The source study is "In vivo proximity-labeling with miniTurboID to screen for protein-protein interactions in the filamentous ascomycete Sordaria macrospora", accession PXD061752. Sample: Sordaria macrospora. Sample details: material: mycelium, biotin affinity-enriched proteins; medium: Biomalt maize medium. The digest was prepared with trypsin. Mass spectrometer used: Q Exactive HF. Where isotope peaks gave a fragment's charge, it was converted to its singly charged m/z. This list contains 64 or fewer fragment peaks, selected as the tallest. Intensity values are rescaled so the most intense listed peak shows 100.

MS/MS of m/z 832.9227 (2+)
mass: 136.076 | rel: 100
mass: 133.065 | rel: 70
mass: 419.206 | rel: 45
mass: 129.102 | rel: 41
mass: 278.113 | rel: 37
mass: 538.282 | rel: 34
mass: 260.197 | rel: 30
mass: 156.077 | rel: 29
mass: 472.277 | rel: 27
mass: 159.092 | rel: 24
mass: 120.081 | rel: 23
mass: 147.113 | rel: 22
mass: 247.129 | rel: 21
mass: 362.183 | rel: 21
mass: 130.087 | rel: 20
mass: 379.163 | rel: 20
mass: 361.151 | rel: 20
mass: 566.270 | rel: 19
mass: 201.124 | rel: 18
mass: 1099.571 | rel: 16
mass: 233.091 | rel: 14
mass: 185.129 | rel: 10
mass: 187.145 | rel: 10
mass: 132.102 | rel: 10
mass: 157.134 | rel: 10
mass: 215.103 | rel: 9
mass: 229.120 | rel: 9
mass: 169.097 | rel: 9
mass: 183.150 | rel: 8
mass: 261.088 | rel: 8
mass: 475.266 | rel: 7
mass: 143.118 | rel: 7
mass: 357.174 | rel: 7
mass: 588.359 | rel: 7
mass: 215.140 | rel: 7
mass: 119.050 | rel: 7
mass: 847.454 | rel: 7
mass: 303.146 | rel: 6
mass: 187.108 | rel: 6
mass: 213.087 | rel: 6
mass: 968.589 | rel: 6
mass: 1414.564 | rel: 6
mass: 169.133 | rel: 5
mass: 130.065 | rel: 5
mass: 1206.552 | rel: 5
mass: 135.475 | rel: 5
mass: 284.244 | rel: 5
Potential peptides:
* (pyro)-QLHGFPVSSWAPDLK [0.90]
Molecular formula: C79H113N19O21
Monoisotopic mass: 1663.8358 Da
Matched intensity: 37%
Protein match: Zn(2)-C6 fungal-type domain-containing protein (SMACR_03173, A0A8S8ZYT1)
Measured neutral mass: 1663.831 Da
Order taken from the database: Q1-H3, P6-A11, P12-D13
Ion assignments: [(120.08, "Imm-F"), (129.10, "y1-H2O"), (130.09, "y1-NH3"), (147.11, "y1"), (159.09, "Imm-W"), (260.20, "y2"), (361.15, "int(SSW)"), (362.18, "b3"), (419.21, "b4"), (472.28, "y4"), (566.27, "b5"), (1099.57, "y10")]